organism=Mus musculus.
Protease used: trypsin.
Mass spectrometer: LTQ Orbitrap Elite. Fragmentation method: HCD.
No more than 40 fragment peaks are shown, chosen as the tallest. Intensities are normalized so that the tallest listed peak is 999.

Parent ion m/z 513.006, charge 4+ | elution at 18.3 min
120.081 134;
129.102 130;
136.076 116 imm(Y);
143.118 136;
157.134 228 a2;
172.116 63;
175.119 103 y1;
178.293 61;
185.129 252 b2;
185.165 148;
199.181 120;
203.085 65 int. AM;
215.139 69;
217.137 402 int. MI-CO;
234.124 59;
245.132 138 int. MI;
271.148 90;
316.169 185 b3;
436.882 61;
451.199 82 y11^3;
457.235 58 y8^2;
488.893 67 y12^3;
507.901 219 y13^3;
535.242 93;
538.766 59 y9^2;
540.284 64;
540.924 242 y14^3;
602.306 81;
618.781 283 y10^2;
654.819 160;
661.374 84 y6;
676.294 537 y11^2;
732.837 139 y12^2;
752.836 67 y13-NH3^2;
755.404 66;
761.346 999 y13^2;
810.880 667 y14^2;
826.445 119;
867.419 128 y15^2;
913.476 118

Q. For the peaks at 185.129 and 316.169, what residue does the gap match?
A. Gap: 131.040 | Match: methionine (M) | Residue mass: 131.040

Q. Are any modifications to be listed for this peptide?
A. Yes; carbamidomethylation on C9.

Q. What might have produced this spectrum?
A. LAMIVGIDC(+57.02)YHDTTAGRR
Posterior probability: 0.99